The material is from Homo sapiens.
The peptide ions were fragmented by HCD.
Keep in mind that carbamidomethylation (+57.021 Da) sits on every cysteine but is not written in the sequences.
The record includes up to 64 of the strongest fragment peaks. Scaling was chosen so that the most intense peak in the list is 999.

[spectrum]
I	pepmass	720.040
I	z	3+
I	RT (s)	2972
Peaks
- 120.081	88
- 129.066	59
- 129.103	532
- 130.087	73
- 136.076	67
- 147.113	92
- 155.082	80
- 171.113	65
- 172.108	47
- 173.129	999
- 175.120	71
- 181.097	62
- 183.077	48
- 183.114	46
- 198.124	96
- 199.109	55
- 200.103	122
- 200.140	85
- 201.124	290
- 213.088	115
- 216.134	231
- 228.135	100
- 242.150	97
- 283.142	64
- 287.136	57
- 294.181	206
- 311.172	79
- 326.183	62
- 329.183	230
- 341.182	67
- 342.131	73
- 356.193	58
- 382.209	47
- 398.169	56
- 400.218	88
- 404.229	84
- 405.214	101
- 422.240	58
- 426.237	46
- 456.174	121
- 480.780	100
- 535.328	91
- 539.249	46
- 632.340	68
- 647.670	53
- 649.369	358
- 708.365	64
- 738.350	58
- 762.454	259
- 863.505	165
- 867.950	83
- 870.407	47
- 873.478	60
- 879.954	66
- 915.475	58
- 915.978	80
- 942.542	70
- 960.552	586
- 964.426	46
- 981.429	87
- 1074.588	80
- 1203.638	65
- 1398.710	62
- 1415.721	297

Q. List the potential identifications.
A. SLQAGASKPDENPTINLQFK
Posterior probability: 0.99

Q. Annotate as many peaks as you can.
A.
y1 147.11
y2 294.18
y3 422.24
y4 535.33
y5 649.37
y6 762.45
y7 863.51
y8 960.55
y8++ 480.78
y9 1074.59
y10 1203.64
y12 1415.72
y12++ 708.37
y16++ 879.95
y17++ 915.48
b2 201.12
b3 329.18
b4 400.22
y1-H2O 129.10
y1-NH3 130.09
y3-H2O 404.23
y3-NH3 405.21
y5-NH3 632.34
y8-H2O 942.54
b2-H2O 183.11
b3-H2O 311.17
b4-H2O 382.21
a2 173.13
AG internal 129.07
PT-CO internal 171.11
QA-CO internal 172.11
PT-H2O internal 181.10
SK-H2O internal 198.12
PT internal 199.11
QA internal 200.10
IN-CO internal 200.14
PD internal 213.09
SK internal 216.13
IN internal 228.14
LQ internal 242.15
AGAS internal 287.14
KPD internal 341.18
PDE internal 342.13
NLQ internal 356.19
NPTI internal 426.24
PDEN internal 456.17
immonium F 120.08
y17++ M+1 915.98

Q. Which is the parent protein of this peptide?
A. AP-3 complex subunit mu-2 (AP3M2, P53677), residues 359 to 378.

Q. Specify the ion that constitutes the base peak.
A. m/z 173.129 is due to a2, that is, the first 2 residues (SL), charge 1+, minus CO.

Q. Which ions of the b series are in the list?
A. b2, b3 and b4.